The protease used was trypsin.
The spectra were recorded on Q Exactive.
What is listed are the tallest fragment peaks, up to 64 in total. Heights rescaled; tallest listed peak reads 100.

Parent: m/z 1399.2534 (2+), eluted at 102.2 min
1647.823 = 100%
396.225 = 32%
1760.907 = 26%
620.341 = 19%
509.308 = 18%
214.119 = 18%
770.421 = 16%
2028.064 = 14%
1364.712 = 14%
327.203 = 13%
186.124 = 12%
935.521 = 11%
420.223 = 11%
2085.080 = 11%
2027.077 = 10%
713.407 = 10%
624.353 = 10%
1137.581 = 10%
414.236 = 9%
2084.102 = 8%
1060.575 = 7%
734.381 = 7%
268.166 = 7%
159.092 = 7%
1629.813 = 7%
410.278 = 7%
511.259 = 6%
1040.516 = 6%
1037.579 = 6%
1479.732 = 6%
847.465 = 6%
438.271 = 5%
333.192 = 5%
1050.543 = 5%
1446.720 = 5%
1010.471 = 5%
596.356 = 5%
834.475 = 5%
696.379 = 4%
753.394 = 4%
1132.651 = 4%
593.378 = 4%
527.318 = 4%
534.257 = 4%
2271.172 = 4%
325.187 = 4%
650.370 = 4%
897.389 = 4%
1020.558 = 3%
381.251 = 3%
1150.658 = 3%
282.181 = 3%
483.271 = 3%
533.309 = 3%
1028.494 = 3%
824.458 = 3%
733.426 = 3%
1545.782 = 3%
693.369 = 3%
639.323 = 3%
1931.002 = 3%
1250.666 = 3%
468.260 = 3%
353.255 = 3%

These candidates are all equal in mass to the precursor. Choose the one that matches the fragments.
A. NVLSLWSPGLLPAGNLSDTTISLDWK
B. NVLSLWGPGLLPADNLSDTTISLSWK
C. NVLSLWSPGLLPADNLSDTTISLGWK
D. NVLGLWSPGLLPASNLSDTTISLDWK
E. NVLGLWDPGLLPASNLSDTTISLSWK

Answer: B
Ion matches (b and y): 8 for A, 25 for B, 8 for C, 11 for D and 13 for E.

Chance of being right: 0.99
Fragment ions: 333.192 [y2], 420.223 [y3], 533.309 [y4], 620.341 [y5], 733.426 [y6], 834.475 [y7], 935.521 [y8], 1050.543 [y9], 1137.581 [y10], 1250.666 [y11], 1364.712 [y12], 1479.732 [y13], 1647.823 [y15], 1760.907 [y16], 1931.002 [y18], 2028.064 [y19], 2085.080 [y20], 2271.172 [y21], 214.119 [b2], 327.203 [b3], 414.236 [b4], 527.318 [b5], 770.421 [b7], 1037.579 [b10], 1150.658 [b11], 1629.813 [y15-H2O], 396.225 [b4-H2O], 509.308 [b5-H2O], 696.379 [b6-NH3], 753.394 [b7-NH3], 1020.558 [b10-NH3], 1132.651 [b11-H2O], 186.124 [a2], 268.166 [int. PGL], 282.181 [int. LPA], 325.187 [int. GPGL], 381.251 [int. PGLL], 159.092 [imm(W)]